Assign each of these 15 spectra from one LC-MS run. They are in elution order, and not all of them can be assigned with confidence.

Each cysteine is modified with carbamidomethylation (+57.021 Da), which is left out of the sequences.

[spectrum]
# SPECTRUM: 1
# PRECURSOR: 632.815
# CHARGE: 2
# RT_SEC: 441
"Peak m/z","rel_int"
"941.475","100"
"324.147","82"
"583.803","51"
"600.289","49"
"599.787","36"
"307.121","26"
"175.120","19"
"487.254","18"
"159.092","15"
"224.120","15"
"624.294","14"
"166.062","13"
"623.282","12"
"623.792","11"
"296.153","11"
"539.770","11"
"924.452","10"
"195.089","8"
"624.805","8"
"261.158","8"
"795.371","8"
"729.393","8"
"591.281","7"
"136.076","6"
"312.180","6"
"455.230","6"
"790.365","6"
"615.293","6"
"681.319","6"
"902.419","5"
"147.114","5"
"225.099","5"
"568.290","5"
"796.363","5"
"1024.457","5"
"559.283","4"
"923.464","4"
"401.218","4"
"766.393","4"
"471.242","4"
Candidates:
1. WHPDKNPENK (confidence 90%)
PTMs: none | Monoisotopic mass: 1263.5996 Da | Share of listed intensity explained: 47% | Cleavages seen: 6 of 9
Peak identities: y1 = 147.11, immonium W = 159.09, y2 = 261.16, a2 = 296.15, b2 = 324.15, int. PDKN = 455.23, y8^2 = 471.24, y4 = 487.25, y9^2 = 539.77, precursor-17^2 = 624.29, y6 = 729.39, y8-18 = 923.46, y8-17 = 924.45, y8 = 941.48

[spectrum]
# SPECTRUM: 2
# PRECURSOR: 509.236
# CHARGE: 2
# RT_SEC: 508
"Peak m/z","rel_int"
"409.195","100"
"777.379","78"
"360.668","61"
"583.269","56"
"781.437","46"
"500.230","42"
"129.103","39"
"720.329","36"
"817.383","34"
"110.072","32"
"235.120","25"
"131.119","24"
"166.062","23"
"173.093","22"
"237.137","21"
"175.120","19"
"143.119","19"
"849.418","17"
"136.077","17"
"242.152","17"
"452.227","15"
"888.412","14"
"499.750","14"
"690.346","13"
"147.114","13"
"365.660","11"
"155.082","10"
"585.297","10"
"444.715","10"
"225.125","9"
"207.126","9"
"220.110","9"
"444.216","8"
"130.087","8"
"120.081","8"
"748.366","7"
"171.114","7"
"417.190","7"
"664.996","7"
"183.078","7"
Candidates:
1. EAPHMNYR (confidence 99%)
PTMs: none | Monoisotopic mass: 1016.4498 Da | Share of listed intensity explained: 55% | Cleavages seen: 6 of 7
Peak identities: immonium H = 110.07, immonium Y = 136.08, a2 = 173.09, y1 = 175.12, b2-18 = 183.08, int. PH-28 = 207.13, int. PH = 235.12, y5^2 = 360.67, y6^2 = 409.20, b4-18 = 417.19, y7^2 = 444.72, y3 = 452.23, precursor-18^2 = 500.23, y4 = 583.27, y5 = 720.33, y6 = 817.38, y7 = 888.41

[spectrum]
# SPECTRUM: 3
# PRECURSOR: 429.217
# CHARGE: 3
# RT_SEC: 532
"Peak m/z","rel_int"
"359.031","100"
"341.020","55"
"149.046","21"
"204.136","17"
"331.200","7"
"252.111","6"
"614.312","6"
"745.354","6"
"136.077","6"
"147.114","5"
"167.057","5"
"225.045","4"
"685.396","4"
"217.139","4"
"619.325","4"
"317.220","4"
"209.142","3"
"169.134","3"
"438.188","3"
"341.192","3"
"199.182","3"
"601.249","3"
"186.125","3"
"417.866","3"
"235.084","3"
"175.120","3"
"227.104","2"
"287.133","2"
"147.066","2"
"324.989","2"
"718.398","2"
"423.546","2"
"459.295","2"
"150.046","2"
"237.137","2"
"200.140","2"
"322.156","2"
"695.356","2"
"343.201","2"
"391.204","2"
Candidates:
1. NHWYPEKPSK (confidence 90%)
PTMs: none | Monoisotopic mass: 1284.6251 Da | Share of listed intensity explained: 14% | Cleavages seen: 7 of 9
Peak identities: immonium Y = 136.08, y1 = 147.11, b2-17 = 235.08, b2 = 252.11, y3 = 331.20, y6^2 = 343.20, y9^3 = 391.20, precursor-17^3 = 423.55, b3 = 438.19, y4 = 459.30, b4 = 601.25, y6 = 685.40

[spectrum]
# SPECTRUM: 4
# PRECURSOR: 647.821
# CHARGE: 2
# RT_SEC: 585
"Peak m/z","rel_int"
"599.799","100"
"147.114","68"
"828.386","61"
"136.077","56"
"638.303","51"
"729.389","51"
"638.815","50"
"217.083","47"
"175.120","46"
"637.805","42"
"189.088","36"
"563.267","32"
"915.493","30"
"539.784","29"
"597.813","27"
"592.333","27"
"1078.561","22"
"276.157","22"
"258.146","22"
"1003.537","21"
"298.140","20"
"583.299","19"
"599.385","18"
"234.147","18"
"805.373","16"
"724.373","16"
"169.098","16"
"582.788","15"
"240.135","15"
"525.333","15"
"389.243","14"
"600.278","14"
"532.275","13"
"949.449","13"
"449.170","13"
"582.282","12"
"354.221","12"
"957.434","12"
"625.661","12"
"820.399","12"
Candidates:
1. SEYSVHSSLASK (confidence 99%)
PTMs: none | Monoisotopic mass: 1293.6201 Da | Share of listed intensity explained: 39% | Cleavages seen: 6 of 11
Peak identities: immonium Y = 136.08, y1 = 147.11, a2 = 189.09, b2 = 217.08, y2 = 234.15, b4-18 = 449.17, y10^2 = 539.78, y6 = 592.33, precursor-18^2 = 638.82, y7 = 729.39, y9 = 915.49, y10 = 1078.56

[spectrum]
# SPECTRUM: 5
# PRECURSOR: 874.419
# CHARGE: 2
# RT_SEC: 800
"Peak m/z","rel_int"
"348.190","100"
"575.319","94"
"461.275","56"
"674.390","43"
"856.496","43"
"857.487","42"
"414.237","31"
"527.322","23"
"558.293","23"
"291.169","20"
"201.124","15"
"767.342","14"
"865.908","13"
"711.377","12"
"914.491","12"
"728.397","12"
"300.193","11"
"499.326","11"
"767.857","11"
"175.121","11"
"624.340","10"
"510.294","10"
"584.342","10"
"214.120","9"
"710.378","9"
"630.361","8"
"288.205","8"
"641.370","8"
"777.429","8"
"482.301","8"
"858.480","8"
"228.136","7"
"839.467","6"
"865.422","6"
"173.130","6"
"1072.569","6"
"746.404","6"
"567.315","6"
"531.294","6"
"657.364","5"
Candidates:
1. LTSENCEHFVNELR (confidence 90%)
PTMs: only the fixed ones | Monoisotopic mass: 1746.7995 Da | Share of listed intensity explained: 11% | Cleavages seen: 7 of 13
Peak identities: y1 = 175.12, y2 = 288.21, y4 = 531.29, y5 = 630.36, y12^2 = 767.34, y6 = 777.43, precursor-17^2 = 865.91, y7 = 914.49

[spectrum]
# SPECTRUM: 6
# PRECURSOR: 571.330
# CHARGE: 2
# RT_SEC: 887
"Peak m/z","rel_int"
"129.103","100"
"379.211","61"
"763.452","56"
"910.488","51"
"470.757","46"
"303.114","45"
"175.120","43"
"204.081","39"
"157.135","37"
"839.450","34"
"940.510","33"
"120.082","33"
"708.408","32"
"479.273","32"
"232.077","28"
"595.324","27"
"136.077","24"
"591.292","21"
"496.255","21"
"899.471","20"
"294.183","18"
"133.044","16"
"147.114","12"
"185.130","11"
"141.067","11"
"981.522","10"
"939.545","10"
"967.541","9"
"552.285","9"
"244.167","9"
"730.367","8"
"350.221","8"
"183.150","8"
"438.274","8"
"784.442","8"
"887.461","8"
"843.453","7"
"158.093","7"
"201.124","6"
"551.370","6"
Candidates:
1. ALPLRPDGFR (confidence 90%)
PTMs: none | Monoisotopic mass: 1140.6404 Da | Share of listed intensity explained: 43% | Cleavages seen: 4 of 9
Peak identities: immonium F = 120.08, a2 = 157.14, y1-17 = 158.09, y1 = 175.12, b2 = 185.13, y3 = 379.21, y8-17^2 = 470.76, y8^2 = 479.27, b5 = 551.37, y5 = 591.29, y6-17 = 730.37, b7 = 763.45, y7-17 = 843.45, a9 = 939.55, y8-17 = 940.51, b9 = 967.54

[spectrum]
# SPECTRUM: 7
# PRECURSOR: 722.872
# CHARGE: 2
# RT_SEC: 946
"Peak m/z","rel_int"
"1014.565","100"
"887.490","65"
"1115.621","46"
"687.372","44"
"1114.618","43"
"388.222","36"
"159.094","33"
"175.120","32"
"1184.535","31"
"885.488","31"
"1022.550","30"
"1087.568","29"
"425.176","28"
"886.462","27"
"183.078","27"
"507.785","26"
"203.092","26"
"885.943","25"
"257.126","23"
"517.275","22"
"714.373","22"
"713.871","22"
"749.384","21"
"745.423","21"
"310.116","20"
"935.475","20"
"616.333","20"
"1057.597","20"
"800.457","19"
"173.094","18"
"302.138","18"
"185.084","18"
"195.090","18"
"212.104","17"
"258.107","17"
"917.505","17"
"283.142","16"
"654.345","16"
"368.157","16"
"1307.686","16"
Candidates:
1. HGDLHSFLLYSR (confidence 99%)
PTMs: none | Monoisotopic mass: 1443.7259 Da | Share of listed intensity explained: 19% | Cleavages seen: 6 of 11
Peak identities: y1 = 175.12, b2 = 195.09, b3 = 310.12, y11^2 = 654.35, precursor-18^2 = 713.87, precursor-18^2 M+1 = 714.37, y7 = 885.49, y8 = 1022.55, y11 = 1307.69

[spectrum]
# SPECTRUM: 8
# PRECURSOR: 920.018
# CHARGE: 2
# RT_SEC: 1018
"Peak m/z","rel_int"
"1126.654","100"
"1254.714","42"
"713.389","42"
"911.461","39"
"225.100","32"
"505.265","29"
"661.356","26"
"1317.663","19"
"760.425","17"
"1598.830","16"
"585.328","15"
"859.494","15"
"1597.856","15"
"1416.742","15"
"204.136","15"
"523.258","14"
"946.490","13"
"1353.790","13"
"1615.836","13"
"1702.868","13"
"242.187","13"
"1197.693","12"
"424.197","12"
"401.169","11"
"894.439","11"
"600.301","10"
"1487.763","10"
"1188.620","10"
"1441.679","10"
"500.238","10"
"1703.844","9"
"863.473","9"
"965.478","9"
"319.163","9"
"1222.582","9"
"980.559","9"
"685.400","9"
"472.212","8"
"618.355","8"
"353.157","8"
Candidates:
1. IKDEVGAPGIVVGVSVDGK (confidence 99%)
PTMs: none | Monoisotopic mass: 1838.0149 Da | Share of listed intensity explained: 56% | Cleavages seen: 13 of 18
Peak identities: y2 = 204.14, b2 = 242.19, y3 = 319.16, int. DEVG = 401.17, y5 = 505.27, b5 = 585.33, b13^2 = 618.36, y7 = 661.36, b7 = 713.39, y8 = 760.43, y9 = 859.49, y18^2 = 863.47, y12 = 1126.65, y13 = 1197.69, y14 = 1254.71, y15 = 1353.79, y17 = 1597.86
Probably mixed in: HSQAVEELAEQLEQTK [z=2] - b2 = 225.10, b3 = 353.16, b4 = 424.20, b8 = 894.44, y8 = 946.49, b9 = 965.48, y10 = 1188.62, b11 = 1222.58, y11 = 1317.66, y13 = 1487.76, y14 = 1615.84, y15 = 1702.87

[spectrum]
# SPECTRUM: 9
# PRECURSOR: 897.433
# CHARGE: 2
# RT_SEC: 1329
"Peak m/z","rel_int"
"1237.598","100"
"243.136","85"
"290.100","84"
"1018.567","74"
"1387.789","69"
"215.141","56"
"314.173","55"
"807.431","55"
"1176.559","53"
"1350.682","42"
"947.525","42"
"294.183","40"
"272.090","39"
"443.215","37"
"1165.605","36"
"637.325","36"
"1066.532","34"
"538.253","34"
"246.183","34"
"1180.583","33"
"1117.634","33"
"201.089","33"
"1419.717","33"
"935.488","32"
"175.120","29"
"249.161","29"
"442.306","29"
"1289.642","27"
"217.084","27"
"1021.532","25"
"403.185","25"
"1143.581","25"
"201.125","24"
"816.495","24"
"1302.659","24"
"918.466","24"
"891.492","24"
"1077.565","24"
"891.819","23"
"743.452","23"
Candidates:
1. TDSDEEVAMLLDTVQK (confidence 90%)
PTMs: none | Monoisotopic mass: 1792.8401 Da | Share of listed intensity explained: 13% | Cleavages seen: 5 of 15
Peak identities: b2 = 217.08, y7 = 816.50, y8 = 947.53, y9 = 1018.57, y10 = 1117.63

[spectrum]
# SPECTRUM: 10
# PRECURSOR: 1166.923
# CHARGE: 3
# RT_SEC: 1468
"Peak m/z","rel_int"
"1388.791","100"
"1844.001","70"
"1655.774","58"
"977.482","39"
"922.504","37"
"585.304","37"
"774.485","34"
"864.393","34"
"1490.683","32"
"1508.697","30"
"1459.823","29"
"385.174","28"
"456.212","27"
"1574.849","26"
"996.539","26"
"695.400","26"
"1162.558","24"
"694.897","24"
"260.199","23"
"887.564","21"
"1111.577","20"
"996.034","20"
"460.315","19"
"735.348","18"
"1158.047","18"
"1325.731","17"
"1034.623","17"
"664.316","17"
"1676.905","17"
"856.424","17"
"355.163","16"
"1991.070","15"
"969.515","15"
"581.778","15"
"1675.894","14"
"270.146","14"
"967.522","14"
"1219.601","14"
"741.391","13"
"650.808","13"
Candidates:
1. TVHYYAELGQCSVFPATDAPEQFISQVTVLK (confidence 99%)
PTMs: only the fixed ones | Monoisotopic mass: 3497.7177 Da | Share of listed intensity explained: 83% | Cleavages seen: 16 of 30
Peak identities: y2 = 260.20, int. PAT = 270.15, int. PEQ = 355.16, int. PATD = 385.17, int. PATDA = 456.21, y4 = 460.32, b10^2 = 581.78, b5 = 664.32, y12^2 = 694.90, y12^2 M+1 = 695.40, b6 = 735.35, y7 = 774.49, b7 = 864.39, y8 = 887.56, y17^2 = 922.50, b8 = 977.48, y18^2 = 996.03, y18^2 M+1 = 996.54, y9 = 1034.62, b10 = 1162.56, y12 = 1388.79, y13 = 1459.82, b13-18 = 1490.68, b13 = 1508.70, y14 = 1574.85, b14 = 1655.77, y15 = 1675.89, y15 M+1 = 1676.91, y17 = 1844.00, y18 = 1991.07

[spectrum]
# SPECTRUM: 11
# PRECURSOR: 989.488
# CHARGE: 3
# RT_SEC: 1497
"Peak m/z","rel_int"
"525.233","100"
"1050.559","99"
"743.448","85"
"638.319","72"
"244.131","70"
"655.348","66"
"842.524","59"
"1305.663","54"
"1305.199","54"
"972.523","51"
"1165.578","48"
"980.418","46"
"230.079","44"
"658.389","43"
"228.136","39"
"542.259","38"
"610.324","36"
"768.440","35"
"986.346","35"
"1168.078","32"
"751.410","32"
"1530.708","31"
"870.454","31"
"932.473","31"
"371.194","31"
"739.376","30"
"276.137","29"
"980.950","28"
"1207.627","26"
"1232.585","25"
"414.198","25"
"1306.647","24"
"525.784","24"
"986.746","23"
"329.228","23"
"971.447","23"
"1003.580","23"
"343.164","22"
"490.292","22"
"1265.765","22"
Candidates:
1. SSLTIQFVEGQFVDSYDPTIENTFTK (confidence 60%)
Peak identities: b4-18 = 371.19, y9^2 = 525.78, y5 = 610.32, y6 = 739.38, y9 = 1050.56, y10 = 1165.58, y13 = 1530.71

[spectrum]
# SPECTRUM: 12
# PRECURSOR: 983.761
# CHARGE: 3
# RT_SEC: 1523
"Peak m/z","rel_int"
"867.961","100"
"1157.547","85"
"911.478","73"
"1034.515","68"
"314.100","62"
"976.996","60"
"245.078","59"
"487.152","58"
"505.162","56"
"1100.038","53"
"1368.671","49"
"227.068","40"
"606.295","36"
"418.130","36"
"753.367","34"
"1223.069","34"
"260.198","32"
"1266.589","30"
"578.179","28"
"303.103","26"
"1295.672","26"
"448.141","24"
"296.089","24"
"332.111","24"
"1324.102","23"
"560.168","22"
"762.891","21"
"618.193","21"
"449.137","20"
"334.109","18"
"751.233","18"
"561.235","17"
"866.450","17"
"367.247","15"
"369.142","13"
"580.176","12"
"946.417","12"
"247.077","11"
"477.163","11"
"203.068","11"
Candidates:
1. [Acetyl]-MEDSMDMDMSPLRPQNYLFGCELK (confidence 99%)
PTMs: acetylation on the N-terminus | Monoisotopic mass: 2948.2523 Da | Share of listed intensity explained: 86% | Cleavages seen: 15 of 23
Peak identities: int. DS = 203.07, int. ED-18 = 227.07, int. ED = 245.08, int. MD = 247.08, y2 = 260.20, b2 = 303.10, int. EDS-18 = 314.10, int. EDS = 332.11, int. DSM = 334.11, int. PLR = 367.25, b3 = 418.13, int. DSMD = 449.14, b4-18 = 487.15, b4 = 505.16, y5 = 606.30, b5-18 = 618.19, b6 = 751.23, y6 = 753.37, y12^2 = 762.89, y7 = 866.45, y14^2 = 867.96, y15^2 = 911.48, y16^2 = 977.00, y17^2 = 1034.52, y18^2 = 1100.04, y19^2 = 1157.55, y20^2 = 1223.07, y21^2 = 1266.59, y22^2 = 1324.10, y11 = 1368.67

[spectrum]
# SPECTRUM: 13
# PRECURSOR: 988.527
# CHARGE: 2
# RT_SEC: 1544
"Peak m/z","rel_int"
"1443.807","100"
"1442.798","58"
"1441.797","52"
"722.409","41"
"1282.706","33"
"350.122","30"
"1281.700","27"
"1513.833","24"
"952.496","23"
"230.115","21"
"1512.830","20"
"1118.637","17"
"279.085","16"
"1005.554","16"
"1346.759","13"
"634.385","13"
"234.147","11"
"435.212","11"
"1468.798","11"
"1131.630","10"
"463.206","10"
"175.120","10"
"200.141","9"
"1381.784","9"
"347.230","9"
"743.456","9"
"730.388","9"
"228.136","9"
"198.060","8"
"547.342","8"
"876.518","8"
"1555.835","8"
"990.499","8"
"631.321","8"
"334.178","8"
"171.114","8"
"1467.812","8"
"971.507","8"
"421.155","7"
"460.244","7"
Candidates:
1. GIYSSSVYLEEISSIISK with an M+1 precursor (confidence 90%)
PTMs: none | Monoisotopic mass: 1974.0197 Da | Share of listed intensity explained: 26% | Cleavages seen: 11 of 17
Peak identities: b2 = 171.11, y2 = 234.15, b3 = 334.18, y3 = 347.23, y5 = 547.34, y6 = 634.39, y8 = 876.52, b9-18 = 952.50, y9 = 1005.55, y10 = 1118.64, y11 = 1281.70, y11 M+1 = 1282.71, y13 = 1467.81

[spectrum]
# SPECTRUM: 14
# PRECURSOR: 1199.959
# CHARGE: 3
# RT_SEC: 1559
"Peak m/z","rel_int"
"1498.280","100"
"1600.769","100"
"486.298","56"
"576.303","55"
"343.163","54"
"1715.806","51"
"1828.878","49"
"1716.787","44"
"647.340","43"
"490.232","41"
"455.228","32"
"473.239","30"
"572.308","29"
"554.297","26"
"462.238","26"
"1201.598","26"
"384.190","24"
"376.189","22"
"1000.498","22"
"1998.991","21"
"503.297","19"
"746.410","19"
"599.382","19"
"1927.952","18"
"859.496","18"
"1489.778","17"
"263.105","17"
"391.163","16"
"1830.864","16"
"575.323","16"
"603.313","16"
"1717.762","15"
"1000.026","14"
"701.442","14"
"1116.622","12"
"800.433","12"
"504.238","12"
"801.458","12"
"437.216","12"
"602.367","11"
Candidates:
1. VQDFIPNAWQQELLDVVDKNESAVIVAPTSSGK (confidence 90%)
PTMs: none | Monoisotopic mass: 3596.8362 Da | Share of listed intensity explained: 42% | Cleavages seen: 8 of 32
Peak identities: b3 = 343.16, int. DFI = 376.19, int. QDF = 391.16, a4 = 462.24, int. DFIP = 473.24, b4 = 490.23, a5 = 575.32, y6 = 576.30, b5 = 603.31, y7 = 647.34, y8 = 746.41, y9 = 859.50, y12 = 1116.62, y28-17^2 = 1489.78, y28^2 = 1498.28

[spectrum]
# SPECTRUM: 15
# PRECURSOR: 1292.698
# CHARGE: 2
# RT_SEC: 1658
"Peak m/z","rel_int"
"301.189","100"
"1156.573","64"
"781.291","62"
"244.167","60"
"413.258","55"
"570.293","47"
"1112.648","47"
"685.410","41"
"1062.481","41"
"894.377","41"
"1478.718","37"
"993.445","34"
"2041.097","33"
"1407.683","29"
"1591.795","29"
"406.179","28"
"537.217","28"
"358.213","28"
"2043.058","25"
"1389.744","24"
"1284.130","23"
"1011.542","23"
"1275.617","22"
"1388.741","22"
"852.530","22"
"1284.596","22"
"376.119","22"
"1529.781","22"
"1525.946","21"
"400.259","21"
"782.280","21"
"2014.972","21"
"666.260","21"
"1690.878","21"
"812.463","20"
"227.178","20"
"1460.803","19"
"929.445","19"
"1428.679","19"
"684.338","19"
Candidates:
1. IIWMPQELDAFQPYPIEIVPGK (confidence 90%)
PTMs: none | Monoisotopic mass: 2583.3447 Da | Share of listed intensity explained: 25% | Cleavages seen: 8 of 21
Peak identities: b2 = 227.18, y3 = 301.19, y4 = 400.26, b3 = 413.26, y8 = 852.53, b8 = 1011.54, y10 = 1112.65, y18 = 2041.10

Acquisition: Sample species: Homo sapiens. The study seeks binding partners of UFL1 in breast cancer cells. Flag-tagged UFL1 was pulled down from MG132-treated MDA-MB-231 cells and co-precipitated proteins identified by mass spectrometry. Anti-Flag magnetic bead immunoprecipitation from NETN lysates, SDS-PAGE, Coomassie-stained lanes excised, in-gel trypsin digestion, peptides in 0.5% formic acid; nanoLC (EASY-nLC 1000) on Q Exactive Plus. The sample: strain: MDA-MB-231; material: cells; genotype: stable expression of Flag-UFL1; treatment: MG132; anti-Flag pull-down of Flag-UFL1; time: 6 h MG132; extract: anti-Flag immunoprecipitate, in-gel tryptic digest. Protease for the digest: trypsin. The fragmentation method was HCD.